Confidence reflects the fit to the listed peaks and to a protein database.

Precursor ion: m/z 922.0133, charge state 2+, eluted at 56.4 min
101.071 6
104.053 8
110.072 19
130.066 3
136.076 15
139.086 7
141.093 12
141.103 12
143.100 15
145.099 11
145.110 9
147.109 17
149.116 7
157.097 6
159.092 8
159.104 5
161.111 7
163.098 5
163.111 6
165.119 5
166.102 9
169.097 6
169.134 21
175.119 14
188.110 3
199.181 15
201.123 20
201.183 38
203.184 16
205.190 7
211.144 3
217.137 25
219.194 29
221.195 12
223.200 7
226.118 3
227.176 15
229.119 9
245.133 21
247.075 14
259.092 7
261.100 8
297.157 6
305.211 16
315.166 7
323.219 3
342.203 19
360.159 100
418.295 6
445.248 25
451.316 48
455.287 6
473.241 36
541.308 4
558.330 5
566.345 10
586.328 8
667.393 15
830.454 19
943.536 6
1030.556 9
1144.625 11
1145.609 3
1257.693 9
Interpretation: LMDIIINSLYTDK[iTRAQ8plex] (almost certain, 99%)
Modifications: an iTRAQ 8-plex tag on K13 | Elemental formula: C76[13C]7H139N18[15N]O25S | Calculated monoisotopic mass: 1842.0115 Da | Precursor mass error: +0.3 ppm | Explained intensity: 50% | Backbone bonds with an ion: 11 of 12 | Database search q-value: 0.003 | Precursor neutral mass: 1842.012 Da | Stretches of unproven order: L1-M2
Peak assignments: 104.053 is immonium M; 136.076 is immonium Y; 217.137 is a(2); 245.133 is b(2); 297.157 is int INS-H2O; 305.211 is tag ion; 315.166 is int INS; 342.203 is int DII; 360.159 is b(3); 445.248 is a(4); 451.316 is y(1); 455.287 is int DIII; 473.241 is b(4); 558.330 is a(5); 566.345 is y(2); 586.328 is b(5); 667.393 is y(3); 830.454 is y(4); 943.536 is y(5); 1030.556 is y(6); 1144.625 is y(7); 1257.693 is y(8)

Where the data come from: The material is from Prorocentrum donghaiense. The study asks how temperature changes the proteome of the marine dinoflagellate Prorocentrum donghaiense. Cultures were acclimated semi-continuously at 19, 22, 25 and 28 °C, and two biological replicates per temperature were combined in one iTRAQ 8-plex set that was fractionated before LC-MS/MS. Experimental condition: material: cells; medium: K medium in filtered seawater (30 psu); itraq mix: 19, 22, 25 and 28 °C, two biological replicates each. The proteins had been digested by trypsin. Acquired on Q Exactive with HCD.